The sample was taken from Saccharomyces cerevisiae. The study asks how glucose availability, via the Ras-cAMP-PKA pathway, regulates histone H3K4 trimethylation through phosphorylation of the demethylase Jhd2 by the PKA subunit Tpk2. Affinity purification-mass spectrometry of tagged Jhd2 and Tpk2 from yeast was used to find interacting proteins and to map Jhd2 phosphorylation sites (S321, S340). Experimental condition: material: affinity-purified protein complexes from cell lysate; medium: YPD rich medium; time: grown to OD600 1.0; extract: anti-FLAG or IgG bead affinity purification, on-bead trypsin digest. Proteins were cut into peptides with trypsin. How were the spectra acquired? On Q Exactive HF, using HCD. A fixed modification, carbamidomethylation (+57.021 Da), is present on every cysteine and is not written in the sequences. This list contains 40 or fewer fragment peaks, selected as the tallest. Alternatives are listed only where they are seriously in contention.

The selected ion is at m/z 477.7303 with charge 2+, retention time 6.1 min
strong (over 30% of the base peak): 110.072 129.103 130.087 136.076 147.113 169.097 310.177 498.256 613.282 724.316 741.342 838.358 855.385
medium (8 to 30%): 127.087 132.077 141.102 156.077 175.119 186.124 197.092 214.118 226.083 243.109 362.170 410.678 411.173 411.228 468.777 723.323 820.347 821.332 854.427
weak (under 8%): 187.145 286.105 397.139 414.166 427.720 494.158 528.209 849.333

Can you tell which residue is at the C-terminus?
Lysine (K).

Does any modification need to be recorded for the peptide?
None to report.

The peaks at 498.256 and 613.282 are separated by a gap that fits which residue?
A difference of 115.026 is observed; it matches aspartate (D), residue mass 115.027.

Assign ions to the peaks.
129.103 [y1-H2O], 130.087 [y1-NH3], 136.076 [imm(Y)], 147.113 [y1], 186.124 [a2], 197.092 [b2-NH3], 214.118 [b2], 243.109 [NQ internal], 310.177 [y2], 362.170 [y6-H2O^2+], 411.228 [y3], 498.256 [y4], 613.282 [y5], 724.316 [y6-NH3], 741.342 [y6], 838.358 [y7-NH3], 855.385 [y7]

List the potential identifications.
VNQDSTYK (99%)

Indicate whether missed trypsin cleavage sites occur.
No missed cleavages.

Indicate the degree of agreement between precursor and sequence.
Theoretical m/z = 477.7300, thus error = +0.7 ppm.

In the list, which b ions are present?
b2.